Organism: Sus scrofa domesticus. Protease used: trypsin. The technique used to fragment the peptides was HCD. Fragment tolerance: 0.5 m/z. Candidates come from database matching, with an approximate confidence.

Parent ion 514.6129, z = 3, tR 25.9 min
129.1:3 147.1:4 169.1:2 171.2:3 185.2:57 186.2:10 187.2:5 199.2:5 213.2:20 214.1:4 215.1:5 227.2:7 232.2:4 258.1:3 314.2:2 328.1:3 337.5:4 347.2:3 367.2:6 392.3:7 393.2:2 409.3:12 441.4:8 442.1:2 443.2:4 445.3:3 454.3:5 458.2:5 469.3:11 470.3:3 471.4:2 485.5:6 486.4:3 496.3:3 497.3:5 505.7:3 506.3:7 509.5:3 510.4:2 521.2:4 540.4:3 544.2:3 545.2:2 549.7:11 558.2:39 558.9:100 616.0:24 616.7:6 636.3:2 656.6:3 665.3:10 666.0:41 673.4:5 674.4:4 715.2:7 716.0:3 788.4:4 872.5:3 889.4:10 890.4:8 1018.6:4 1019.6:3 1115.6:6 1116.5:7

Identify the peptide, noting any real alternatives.
LVVDPETDERLQK
Chance of being right: 0.99

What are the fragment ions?
147.1 [y1], 185.2 [a2], 213.2 [b2], 409.3 [b4-18], 445.3 [y7^2], 506.3 [b5-18], 549.7 [y9-17^2 or y9-18^2], 558.2 [y9^2], 616.0 [y10^2], 665.3 [y11^2], 673.4 [y5], 788.4 [y6], 889.4 [y7], 1018.6 [y8], 1019.6 [y8 iso1], 1115.6 [y9]